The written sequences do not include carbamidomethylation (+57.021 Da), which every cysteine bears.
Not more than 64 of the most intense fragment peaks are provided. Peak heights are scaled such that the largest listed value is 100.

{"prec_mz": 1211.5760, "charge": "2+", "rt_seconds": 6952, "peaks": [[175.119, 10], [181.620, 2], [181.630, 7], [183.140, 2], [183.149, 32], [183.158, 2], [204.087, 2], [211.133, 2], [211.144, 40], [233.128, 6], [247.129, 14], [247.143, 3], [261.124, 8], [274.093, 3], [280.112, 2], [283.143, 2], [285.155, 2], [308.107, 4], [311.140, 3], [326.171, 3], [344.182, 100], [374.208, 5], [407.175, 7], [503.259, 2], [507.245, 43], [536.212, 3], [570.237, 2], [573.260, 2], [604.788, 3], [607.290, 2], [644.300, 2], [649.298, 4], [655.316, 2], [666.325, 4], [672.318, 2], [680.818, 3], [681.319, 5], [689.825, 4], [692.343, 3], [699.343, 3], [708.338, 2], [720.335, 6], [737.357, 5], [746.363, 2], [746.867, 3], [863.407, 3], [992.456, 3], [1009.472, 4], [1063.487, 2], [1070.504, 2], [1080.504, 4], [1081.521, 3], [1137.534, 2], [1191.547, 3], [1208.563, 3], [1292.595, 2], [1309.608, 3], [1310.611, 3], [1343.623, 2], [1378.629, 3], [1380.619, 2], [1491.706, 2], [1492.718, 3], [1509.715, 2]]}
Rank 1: YFAGNLASGGAAGATSLCFVYPLD [secure, 99%]
Modified residues: only the fixed ones
Formula: C110H160N26O34S
Theoretical neutral mass: 2421.1311 Da
Precursor error: +2.6 ppm
Bonds covered: 12 of 23
Peptide ends: one end was not made by the enzyme
Order taken from the database: Y1-F2, A3-L6, S8-A11, S16-L17, C18-V20, L23-D24
What each peak is:
- int PL-CO, 183.15
- int PL, 211.14
- int YP-CO, 233.13
- y2, 247.13
- int FV, 247.14
- int YP, 261.12
- int CF-CO, 280.11
- a2, 283.14
- int GNL, 285.16
- int CF, 308.11
- b2, 311.14
- y3-H2O, 326.17
- y3, 344.18
- int YPL, 374.21
- int CFV, 407.18
- y4, 507.25
- b5-NH3, 536.21
- int CFVY, 570.24
- b6-NH3, 649.30
- b6, 666.33
- b7-NH3, 720.34
- b7, 737.36
- b9-H2O, 863.41
- b11-NH3, 992.46
- b11, 1009.47
- b12-NH3, 1063.49
- b12, 1080.50
- b13, 1137.53
- b14-NH3, 1191.55
- b14, 1208.56
- b15-NH3, 1292.60
- b15, 1309.61
- b15 13C, 1310.61
- b16-H2O, 1378.63
- b17-H2O, 1491.71
- b17-NH3, 1492.72
- b17, 1509.72

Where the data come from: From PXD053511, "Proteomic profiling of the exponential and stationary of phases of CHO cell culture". Source species: Cricetulus griseus. Experimental condition: strain: CHO-K1GS (non-antibody producing); material: cell pellet; medium: CD FortiCHO with 4 mM L-glutamine; treatment: cycloheximide before harvest; dose: 100 µg/ml for 5 min; time: 96 h (exponential phase). Digestion was done with trypsin. Acquisition details: instrument Orbitrap Eclipse, fragmentation HCD.